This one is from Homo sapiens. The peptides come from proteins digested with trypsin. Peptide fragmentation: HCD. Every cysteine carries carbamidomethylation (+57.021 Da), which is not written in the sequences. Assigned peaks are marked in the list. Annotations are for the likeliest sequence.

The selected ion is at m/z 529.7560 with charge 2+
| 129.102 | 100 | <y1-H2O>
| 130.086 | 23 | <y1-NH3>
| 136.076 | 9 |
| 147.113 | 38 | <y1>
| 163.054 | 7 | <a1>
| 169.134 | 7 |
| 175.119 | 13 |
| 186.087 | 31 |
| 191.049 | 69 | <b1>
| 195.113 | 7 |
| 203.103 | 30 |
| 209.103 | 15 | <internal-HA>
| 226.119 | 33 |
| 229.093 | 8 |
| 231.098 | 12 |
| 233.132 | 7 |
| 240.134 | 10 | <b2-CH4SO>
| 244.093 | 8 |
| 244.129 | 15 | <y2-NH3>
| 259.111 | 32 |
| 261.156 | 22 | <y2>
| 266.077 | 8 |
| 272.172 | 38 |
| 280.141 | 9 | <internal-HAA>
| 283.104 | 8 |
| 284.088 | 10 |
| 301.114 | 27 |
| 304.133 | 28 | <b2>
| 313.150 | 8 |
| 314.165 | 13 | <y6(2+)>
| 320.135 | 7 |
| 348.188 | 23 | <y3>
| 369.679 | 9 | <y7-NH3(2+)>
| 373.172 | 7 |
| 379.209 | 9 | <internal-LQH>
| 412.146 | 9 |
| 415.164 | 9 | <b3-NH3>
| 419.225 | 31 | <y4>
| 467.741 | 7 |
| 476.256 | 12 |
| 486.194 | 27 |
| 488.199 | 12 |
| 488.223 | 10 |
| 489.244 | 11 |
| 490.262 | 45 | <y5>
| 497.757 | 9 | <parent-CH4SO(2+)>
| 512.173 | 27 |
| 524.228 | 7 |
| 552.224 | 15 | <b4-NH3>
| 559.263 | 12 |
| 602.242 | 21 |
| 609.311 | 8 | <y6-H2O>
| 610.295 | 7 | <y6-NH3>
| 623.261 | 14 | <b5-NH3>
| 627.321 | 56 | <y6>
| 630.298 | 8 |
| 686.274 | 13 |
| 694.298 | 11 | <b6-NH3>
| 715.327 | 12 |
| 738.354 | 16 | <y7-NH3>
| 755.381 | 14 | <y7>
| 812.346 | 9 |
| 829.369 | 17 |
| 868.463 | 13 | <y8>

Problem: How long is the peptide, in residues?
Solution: Residues: 9.

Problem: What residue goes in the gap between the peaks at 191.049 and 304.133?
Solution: The gap comes to 113.084. The residue that fits is leucine or isoleucine (L/I), residue mass 113.084.

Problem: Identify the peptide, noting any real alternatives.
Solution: [Carbamyl]-M[Oxidation]LQHAASNK
Confidence: 0.99

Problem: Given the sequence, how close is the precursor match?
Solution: We calculate m/z 529.7560, so the error is 0.0 ppm.

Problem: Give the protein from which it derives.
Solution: Ras GTPase-activating-like protein IQGAP1 (IQGAP1, P46940), residues 1231 to 1239.

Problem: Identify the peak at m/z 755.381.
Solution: Peak m/z 755.381 -> y7: the last 7 residues (QHAASNK), charge 1+.

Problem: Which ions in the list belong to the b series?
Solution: b1 and b2.